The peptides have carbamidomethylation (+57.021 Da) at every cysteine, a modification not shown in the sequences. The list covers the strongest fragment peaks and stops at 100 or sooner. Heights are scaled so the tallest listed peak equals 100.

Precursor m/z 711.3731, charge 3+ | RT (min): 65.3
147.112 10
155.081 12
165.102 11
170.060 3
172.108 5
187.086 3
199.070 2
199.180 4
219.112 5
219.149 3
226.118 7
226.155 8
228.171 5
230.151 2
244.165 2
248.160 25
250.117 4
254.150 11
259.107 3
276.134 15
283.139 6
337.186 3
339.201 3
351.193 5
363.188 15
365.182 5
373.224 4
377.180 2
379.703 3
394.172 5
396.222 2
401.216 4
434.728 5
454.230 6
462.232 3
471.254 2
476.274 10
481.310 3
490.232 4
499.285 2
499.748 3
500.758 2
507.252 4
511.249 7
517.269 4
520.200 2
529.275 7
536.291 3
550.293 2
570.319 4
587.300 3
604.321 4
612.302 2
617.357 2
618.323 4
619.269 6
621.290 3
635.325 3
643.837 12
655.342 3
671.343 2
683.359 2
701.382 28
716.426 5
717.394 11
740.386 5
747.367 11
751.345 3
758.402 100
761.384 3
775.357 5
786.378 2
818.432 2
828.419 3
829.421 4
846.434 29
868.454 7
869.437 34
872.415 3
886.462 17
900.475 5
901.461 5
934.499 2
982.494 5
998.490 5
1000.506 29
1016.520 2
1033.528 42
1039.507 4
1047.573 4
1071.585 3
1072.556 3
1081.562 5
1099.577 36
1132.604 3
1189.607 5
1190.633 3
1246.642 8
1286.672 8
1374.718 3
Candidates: {"VKVGDAFEPGVFQGPQIDTK": "almost certain"}
PTMs: none
Chemical formula: C97H150N24O30
Calculated mass: 2131.0950 Da
Precursor error: +1.2 ppm
Explained intensity: 75%
Neutral mass: 2131.097 Da
Residues whose order the peaks leave open: V1-K2, V3-D5
Explained peaks:
  758.402 y7+
  1033.528 y9+
  1099.577 b11+
  869.437 y8-NH3+
  846.434 b8+
  1000.506 b10+
  701.382 y6+
  248.160 y2+
  886.462 y8+
  363.188 y3+
  276.134 internal FQ
  155.081 internal PG
  643.837 y12++
  717.394 b7+
  254.150 internal PGV
  476.274 y4+
  147.112 y1+
  1246.642 b12+
  1286.672 y12+
  226.118 internal PQ
  529.275 internal PGVFQ
  868.454 y8-H2O+
  283.139 internal QGP
  454.230 internal PQID
  228.171 b2+
  740.386 y7-H2O+
  982.494 b10-H2O+
  351.193 y6++
  434.728 y8-H2O++
  1189.607 y11+
  219.112 internal AF
  1081.562 b11-H2O+
  517.269 y9++
  401.216 internal PGVF
  570.319 b6+
  604.321 y5+
  587.300 y5-NH3+
  828.419 b8-H2O+
  635.325 y12-NH3++
  1132.604 y10+
  339.201 internal PQI
  1071.585 a11+
  1374.718 b13+
  379.703 y7++
  230.151 y2-H2O+
  500.758 b10++
  550.293 b11++
  499.285 b5+
  396.222 internal GPQI

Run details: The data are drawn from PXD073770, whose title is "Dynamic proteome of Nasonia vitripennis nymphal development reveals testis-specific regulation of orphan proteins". Biological source: Nasonia vitripennis. The digestion used trypsin. Instrument used: Q Exactive HF.